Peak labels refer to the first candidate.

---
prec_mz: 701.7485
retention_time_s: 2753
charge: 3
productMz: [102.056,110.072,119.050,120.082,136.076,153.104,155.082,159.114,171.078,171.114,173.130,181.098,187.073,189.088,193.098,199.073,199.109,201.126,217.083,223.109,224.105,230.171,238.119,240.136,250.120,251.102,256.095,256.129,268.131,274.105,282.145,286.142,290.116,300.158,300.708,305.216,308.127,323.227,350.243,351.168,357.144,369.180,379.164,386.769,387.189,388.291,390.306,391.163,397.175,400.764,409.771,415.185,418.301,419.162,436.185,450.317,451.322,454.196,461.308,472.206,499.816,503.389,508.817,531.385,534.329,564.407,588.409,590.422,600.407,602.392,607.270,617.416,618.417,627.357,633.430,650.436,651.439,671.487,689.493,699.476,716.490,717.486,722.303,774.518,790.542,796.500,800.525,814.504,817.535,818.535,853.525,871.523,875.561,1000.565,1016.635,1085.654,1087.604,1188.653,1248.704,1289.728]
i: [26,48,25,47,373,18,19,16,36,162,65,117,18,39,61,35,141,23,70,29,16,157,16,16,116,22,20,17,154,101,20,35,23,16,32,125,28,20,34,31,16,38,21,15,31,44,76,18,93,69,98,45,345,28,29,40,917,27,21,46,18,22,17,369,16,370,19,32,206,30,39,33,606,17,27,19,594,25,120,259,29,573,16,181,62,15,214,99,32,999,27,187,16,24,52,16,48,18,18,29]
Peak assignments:
mz,ion
451.322,y1
564.407,y2
651.439,y3
814.504,y4
871.523,y5
1000.565,y6
1087.604,y7
1188.653,y8
418.301,b1
531.385,b2
618.417,b3
717.486,b4
818.535,b5
1016.635,b7
1289.728,b10
633.430,y3-H2O
796.500,y4-H2O
600.407,b3-H2O
699.476,b4-H2O
800.525,b5-H2O
1085.654,b8-H2O
390.306,a1
503.389,a2
590.422,a3
689.493,a4
790.542,a5
171.078,int. TS-H2O
171.114,int. TP-CO
173.130,int. LS-CO
181.098,int. TP-H2O
187.073,int. EG
189.088,int. TS
199.073,int. SE-H2O
199.109,int. TP
201.126,int. LS
217.083,int. SE
223.109,int. YS-CO
251.102,int. YS
256.095,int. SEG-H2O
268.131,int. PTS-H2O
274.105,int. SEG
282.145,int. TPT-H2O
286.142,int. PTS
290.116,int. GYS-H2O
300.158,int. TPT
308.127,int. GYS
387.189,int. TPTS
415.185,int. PTSE
472.206,int. PTSEG
102.056,imm E
136.076,imm Y
305.216,intact tag
Candidate: [TMTpro]-LLSVTPTSEGYSIK[TMTpro]
Estimated confidence: very high
Not ruled out: none
Monoisotopic mass: 2102.2120 Da | Precursor error: +5.5 ppm | Matched intensity: 82% | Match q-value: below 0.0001 | From protein: Adipose-secreted signaling protein (Adissp, Q9D1K7) | Protein positions: 92-105 | Order taken from the database: none

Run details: The sample material stems from Mus musculus. Sample conditions: material: medial prefrontal cortex. The protein sample was treated with trypsin for digestion. The measurements were made on Orbitrap Fusion Lumos.